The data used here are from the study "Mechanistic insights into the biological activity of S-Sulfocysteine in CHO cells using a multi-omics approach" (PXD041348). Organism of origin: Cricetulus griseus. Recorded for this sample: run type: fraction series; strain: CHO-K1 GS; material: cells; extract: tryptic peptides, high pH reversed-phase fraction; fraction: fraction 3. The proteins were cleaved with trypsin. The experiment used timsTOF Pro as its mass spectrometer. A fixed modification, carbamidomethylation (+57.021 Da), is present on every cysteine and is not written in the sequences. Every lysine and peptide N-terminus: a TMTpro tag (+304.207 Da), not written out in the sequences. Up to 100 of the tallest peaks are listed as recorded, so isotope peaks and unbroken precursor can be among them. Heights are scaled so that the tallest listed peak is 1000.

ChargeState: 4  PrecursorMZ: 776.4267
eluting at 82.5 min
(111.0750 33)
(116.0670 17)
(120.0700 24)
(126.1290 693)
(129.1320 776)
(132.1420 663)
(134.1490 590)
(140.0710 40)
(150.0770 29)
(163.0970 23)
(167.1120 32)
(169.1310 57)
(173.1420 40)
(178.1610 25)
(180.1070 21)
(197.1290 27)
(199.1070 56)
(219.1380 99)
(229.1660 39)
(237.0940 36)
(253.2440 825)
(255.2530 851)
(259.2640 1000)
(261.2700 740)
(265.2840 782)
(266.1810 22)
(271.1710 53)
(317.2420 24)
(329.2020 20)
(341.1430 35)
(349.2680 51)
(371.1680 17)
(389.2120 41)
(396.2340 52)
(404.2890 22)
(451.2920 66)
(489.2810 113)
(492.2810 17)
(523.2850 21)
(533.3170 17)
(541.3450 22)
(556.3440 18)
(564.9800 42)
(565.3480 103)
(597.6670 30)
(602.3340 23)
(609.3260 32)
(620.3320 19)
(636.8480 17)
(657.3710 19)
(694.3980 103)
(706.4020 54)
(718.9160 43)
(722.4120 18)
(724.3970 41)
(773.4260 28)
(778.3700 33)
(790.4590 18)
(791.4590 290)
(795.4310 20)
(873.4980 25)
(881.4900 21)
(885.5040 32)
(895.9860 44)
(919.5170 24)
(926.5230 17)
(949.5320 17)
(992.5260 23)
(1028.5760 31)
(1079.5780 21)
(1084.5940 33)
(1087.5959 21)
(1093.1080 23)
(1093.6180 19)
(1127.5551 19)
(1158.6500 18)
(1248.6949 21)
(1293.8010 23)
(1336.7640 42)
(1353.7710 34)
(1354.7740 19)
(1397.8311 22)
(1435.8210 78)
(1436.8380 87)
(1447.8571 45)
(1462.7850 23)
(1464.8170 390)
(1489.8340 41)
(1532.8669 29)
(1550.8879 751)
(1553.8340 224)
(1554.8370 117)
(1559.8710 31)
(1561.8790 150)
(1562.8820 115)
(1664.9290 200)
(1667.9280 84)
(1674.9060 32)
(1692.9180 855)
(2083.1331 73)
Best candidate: VHTVVDRPQQPMPPPVTQPENK - 99%
Calculated monoisotopic mass: 3101.6941 Da
Matched intensity: 42%
Observed mass: 3101.678 Da
Identified fragments: reporter = 126.1290 | reporter = 129.1320 | reporter = 132.1420 | reporter = 134.1490 | b(2)²⁺ = 271.1710 | int PEN = 341.1430 | y(4)²⁺ = 396.2340 | b(1) = 404.2890 | int PPPVT = 492.2810 | int PPVTQ = 523.2850 | b(2) = 541.3450 | b(12)³⁺ = 564.9800 | y(9)²⁺ = 657.3710 | y(3) = 694.3980 | b(10)-NH3²⁺ = 724.3970 | y(4) = 791.4590 | y(5) = 919.5170 | b(15)²⁺ = 992.5260 | b(9) = 1336.7640 | a(10) = 1436.8380 | b(10) = 1464.8170 | b(11) = 1561.8790 | b(11) isotope = 1562.8820 | a(12) = 1664.9290 | b(12)-H2O = 1674.9060 | b(12) = 1692.9180 | b(16) = 2083.1331